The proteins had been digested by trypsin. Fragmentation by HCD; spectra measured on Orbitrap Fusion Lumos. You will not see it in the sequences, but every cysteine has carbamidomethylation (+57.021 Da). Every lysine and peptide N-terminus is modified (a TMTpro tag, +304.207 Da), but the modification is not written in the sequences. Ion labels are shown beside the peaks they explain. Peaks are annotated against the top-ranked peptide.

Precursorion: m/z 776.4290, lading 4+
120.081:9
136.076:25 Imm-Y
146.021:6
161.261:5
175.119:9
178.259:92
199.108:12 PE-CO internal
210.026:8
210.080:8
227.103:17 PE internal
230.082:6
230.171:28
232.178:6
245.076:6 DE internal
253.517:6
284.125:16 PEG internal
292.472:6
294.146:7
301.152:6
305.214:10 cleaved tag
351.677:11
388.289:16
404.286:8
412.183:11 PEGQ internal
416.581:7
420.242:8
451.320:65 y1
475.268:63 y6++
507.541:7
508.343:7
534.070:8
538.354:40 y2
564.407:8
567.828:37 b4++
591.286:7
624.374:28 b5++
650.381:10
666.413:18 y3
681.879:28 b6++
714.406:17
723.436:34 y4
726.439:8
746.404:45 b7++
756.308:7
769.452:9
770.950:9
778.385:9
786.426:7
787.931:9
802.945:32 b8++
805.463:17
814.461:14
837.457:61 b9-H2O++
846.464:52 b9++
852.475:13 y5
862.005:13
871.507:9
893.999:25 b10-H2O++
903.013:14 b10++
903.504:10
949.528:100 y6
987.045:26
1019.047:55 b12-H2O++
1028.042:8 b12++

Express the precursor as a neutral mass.
3101.687 Da, from (m/z − 1.00728) × 4.

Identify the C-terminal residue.
Lysine (K)

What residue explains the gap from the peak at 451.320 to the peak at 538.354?
They sit 87.034 apart, and that matches serine (S) (residue mass 87.032).

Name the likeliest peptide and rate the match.
1) SYM(+15.99)KIDELSLYSVPEGQSK | 99%

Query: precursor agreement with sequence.
We calculate m/z 776.4267, so the error is +3.0 ppm.

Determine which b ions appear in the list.
b4, b5, b6, b7, b8, b9, b10 and b12.

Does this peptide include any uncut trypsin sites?
1, C-terminal to K4.